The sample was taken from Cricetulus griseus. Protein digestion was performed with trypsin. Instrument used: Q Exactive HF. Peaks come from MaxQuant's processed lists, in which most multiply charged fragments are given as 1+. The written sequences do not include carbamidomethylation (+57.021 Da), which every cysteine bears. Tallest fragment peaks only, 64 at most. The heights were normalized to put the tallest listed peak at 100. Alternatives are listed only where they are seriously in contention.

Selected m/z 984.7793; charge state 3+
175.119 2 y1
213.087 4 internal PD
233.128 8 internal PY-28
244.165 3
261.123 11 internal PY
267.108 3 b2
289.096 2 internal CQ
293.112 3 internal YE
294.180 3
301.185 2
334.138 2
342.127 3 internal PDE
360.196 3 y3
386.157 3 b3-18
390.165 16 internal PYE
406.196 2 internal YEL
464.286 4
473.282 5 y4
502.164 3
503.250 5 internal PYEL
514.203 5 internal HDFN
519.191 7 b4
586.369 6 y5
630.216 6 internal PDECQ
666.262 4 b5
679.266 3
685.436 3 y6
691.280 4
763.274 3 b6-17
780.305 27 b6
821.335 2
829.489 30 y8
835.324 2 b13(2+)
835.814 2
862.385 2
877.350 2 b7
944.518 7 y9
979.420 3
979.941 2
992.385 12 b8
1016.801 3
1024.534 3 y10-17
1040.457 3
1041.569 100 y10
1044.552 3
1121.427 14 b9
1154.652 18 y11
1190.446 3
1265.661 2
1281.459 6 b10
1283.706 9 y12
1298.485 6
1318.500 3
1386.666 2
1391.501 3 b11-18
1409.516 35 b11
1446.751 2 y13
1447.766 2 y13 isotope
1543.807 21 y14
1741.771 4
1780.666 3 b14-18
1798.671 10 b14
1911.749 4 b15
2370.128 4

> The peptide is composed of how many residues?
Peptide length = 25 residues.

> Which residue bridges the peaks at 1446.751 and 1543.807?
Observed difference: 97.056. Matching residue: proline (P). Residue mass: 97.053.

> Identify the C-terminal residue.
R, arginine.

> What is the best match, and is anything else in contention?
HEHDFNPDECQPYELPDGSVIINAR
Match confidence: 99%
Other possibilities: none found